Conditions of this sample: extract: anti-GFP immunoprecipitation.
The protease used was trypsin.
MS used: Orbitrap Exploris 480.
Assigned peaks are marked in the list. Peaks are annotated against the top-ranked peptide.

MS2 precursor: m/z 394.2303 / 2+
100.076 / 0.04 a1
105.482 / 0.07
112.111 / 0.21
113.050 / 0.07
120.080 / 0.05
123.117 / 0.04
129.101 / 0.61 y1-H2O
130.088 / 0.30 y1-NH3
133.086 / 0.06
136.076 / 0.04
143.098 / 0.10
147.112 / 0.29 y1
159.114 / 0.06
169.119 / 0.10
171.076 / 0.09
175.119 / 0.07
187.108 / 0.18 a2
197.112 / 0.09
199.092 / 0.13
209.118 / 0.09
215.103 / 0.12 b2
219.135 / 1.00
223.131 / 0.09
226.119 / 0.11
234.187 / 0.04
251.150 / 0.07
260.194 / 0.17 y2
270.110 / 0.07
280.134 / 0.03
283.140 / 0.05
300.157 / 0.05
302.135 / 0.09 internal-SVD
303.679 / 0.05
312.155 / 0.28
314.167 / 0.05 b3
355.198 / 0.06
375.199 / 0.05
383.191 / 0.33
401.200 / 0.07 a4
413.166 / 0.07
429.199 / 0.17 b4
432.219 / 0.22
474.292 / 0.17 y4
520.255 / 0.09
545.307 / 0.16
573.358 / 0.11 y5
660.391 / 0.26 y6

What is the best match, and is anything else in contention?
- (+26)-TSVDVLK, probability 85%